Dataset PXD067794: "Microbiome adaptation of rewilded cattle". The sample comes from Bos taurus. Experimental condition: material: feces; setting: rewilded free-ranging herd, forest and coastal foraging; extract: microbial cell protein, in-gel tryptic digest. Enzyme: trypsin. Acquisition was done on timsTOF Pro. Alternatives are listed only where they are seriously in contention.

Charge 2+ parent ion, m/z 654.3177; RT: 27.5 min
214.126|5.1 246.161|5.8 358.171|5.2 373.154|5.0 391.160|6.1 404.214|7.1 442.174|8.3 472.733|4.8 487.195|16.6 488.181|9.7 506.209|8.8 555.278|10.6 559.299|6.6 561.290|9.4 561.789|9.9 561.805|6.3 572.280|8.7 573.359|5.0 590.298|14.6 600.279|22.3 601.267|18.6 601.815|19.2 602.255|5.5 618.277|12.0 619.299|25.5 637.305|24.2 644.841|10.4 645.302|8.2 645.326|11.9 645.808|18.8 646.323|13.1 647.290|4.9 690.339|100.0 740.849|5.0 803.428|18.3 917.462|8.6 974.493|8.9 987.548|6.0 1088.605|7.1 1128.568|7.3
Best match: Q[+0.9840]GFGNIATNAEGK (0.95)
PTMs: deamidation on Q1 | Elemental formula: C55H86N16O21 | Monoisotopic mass: 1306.6153 Da | Error: +4.2 ppm | Explained intensity: 61% | Backbone bonds with an ion: 7 of 12 | Organism: Bos taurus | Measured neutral mass: 1306.621 Da | Residues whose order the peaks leave open: Q1-G2, T8-N9, A10-K13
Ion assignments: 358.171 int ATNA, 373.154 b_4-H2O, 391.160 b_4, 404.214 y_4, 487.195 b_5-H2O, 488.181 b_5-NH3, 561.290 y_11^2, 561.789 y_11^2 M+1, 600.279 b_6-H2O, 601.267 b_6-NH3, 618.277 b_6, 619.299 y_6, 645.302 prec-H2O^2, 645.808 prec-NH3^2, 690.339 y_7, 803.428 y_8, 917.462 y_9, 974.493 y_10